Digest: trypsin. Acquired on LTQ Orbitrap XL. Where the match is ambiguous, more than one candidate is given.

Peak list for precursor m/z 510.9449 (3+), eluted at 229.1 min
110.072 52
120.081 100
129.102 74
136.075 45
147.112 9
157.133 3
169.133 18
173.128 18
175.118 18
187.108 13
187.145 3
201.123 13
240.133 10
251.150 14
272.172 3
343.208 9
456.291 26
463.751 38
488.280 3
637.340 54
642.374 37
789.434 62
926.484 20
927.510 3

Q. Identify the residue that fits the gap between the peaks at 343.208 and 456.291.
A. Difference 113.083, in line with leucine or isoleucine (L/I) (residue mass 113.084).

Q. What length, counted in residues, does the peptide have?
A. It has 13 residues.

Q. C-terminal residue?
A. The residue is arginine (R).

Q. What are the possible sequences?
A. GSLSFLHFWLAPR
Estimated confidence: 0.99
Also possible: none

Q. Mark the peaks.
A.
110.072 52 imm(H)
120.081 100 imm(F)
129.102 74 ?
136.075 45 ?
147.112 9 ?
157.133 3 ?
169.133 18 ?
173.128 18 internal SL-CO
175.118 18 y1
187.108 13 ?
187.145 3 ?
201.123 13 internal SL
240.133 10 b3-H2O
251.150 14 internal LH
272.172 3 y2
343.208 9 y3
456.291 26 y4
463.751 38 y7++
488.280 3 ?
637.340 54 y10++
642.374 37 y5
789.434 62 y6
926.484 20 y7
927.510 3 ?

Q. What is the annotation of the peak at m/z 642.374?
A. The signal at m/z 642.374 corresponds to y5, namely the last 5 residues (WLAPR), charge 1+.

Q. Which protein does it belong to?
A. Transcriptional regulator AmpR (PP_0661, Q88Q37), residues 101 to 113.

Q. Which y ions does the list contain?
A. y1, y2, y3, y4, y5, y6, y7 and y10.

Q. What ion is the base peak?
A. The ion imm(F) gives the peak at m/z 120.081; it corresponds to the immonium ion of phenylalanine.